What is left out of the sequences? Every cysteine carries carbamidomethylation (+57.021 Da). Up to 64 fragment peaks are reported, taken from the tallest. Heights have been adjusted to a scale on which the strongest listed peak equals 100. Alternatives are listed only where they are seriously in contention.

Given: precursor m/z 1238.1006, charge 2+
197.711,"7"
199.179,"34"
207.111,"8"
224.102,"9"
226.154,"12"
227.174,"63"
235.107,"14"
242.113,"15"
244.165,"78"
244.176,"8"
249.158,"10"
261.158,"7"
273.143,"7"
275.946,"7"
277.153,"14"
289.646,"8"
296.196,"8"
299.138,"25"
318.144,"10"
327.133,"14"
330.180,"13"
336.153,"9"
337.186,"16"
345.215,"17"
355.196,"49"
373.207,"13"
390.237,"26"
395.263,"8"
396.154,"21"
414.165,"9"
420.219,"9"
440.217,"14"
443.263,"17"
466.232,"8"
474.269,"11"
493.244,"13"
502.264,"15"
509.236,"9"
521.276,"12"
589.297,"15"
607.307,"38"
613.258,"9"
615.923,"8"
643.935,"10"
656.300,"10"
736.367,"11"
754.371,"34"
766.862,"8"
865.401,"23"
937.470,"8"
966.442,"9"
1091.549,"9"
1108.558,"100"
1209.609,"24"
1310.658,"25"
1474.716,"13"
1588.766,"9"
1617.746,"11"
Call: ILYYSFTNYTTPGSIFSFEPK
Probability: 90%
Formula: C120H167N23O34
Monoisotopic mass: 2474.2046 Da
Error: -7.2 ppm
Explained intensity: 71%
Cleavages seen: 9 of 20
Protein's organism: Flavobacterium johnsoniae
Precursor neutral mass: 2474.187 Da
Order not fixed by the main ion series: Y4-Y9, P12-I15, S17-F18, P20-K21
Labelled peaks:
1108.558 y10
244.165 y2
227.174 b2
355.196 y3-H2O
607.307 y5
754.371 y6
199.179 a2
390.237 b3
299.138 internal-YY-CO
1310.658 y12
1209.609 y11
396.154 internal-YYS-H2O
502.264 y4-H2O
242.113 internal-PGS
589.297 y5-H2O
277.153 internal-LY
440.217 internal-LYY
327.133 internal-YY
235.107 internal-SF
373.207 y3
226.154 y2-H2O
736.367 y6-H2O
249.158 internal-LY-CO
318.144 internal-SFT-H2O
414.165 internal-YYS
224.102 internal-PGS-H2O
336.153 internal-SFT
937.470 y8-NH3
207.111 internal-SF-CO
261.158 internal-IF

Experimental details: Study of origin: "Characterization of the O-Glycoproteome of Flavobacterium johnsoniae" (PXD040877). This sample is of Flavobacterium johnsoniae UW101 origin. Cleaved with trypsin. Instrument: Orbitrap Fusion Lumos.